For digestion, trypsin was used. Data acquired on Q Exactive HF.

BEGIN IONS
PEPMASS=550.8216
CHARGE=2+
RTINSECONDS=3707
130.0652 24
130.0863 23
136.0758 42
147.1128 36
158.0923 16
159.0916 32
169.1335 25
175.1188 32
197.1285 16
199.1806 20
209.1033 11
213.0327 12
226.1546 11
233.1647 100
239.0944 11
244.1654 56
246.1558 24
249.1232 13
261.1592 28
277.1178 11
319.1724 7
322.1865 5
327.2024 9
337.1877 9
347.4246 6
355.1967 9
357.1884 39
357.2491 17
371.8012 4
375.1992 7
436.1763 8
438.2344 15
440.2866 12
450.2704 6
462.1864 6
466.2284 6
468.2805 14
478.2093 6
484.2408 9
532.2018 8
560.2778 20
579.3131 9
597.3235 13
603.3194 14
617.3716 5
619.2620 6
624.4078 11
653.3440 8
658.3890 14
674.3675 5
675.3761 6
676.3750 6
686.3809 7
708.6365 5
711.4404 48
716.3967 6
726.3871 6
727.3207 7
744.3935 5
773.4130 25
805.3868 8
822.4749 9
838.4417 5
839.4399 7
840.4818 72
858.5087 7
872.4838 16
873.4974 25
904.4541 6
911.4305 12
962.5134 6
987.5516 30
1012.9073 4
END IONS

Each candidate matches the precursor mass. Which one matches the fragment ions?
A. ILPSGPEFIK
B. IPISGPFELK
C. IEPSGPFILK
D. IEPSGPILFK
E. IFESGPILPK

Candidate E: IFESGPILPK. The matched b and y ions number 3 for A, 3 for B, 4 for C, 4 for D and 9 for E.

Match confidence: confident, 99%
Labelled peaks: 130.09 [y1-NH3], 147.11 [y1], 226.15 [y2-H2O], 233.16 [a2], 244.17 [y2], 261.16 [b2], 355.20 [SGPI internal], 357.25 [y3], 624.41 [y6], 711.44 [y7], 716.40 [a7], 726.39 [b7-H2O], 744.39 [b7], 822.47 [y8-H2O], 840.48 [y8], 987.55 [y9]